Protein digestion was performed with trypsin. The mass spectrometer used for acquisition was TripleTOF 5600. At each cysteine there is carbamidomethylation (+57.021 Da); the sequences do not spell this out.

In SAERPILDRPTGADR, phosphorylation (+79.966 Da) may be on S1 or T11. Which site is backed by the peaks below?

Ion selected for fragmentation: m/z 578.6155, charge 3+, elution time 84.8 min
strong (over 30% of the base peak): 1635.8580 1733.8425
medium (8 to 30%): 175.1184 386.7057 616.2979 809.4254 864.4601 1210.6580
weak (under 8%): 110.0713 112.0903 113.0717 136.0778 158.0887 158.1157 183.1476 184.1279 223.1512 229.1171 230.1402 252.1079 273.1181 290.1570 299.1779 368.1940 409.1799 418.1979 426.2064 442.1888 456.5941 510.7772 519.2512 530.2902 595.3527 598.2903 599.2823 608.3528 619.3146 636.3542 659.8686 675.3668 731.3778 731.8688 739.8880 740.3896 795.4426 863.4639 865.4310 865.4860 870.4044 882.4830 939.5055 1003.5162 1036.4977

S1 is the site: S[+79.9663]AERPILDRPTGADR. Placement on S1 fits y7^2+ at 386.7057, y6 at 616.2979 and y11 at 1210.6580; placement on T11 does not.

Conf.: 99%
Labelled peaks: 175.1184 -> y1, 273.1181 -> y2-NH3, 386.7057 -> y7^2+, 418.1979 -> y4, 426.2064 -> b4-H3PO4, 442.1888 -> int PTGAD, 510.7772 -> b9-H3PO4^2+, 519.2512 -> y5, 595.3527 -> int PILDR, 598.2903 -> y6-H2O, 599.2823 -> y6-NH3, 616.2979 -> y6, 636.3542 -> b6-H3PO4, 675.3668 -> y12-NH3^2+, 731.3778 -> b14-H3PO4^2+, 739.8880 -> y13-NH3^2+, 864.4601 -> b8-H3PO4, 870.4044 -> y8-NH3, 1210.6580 -> y11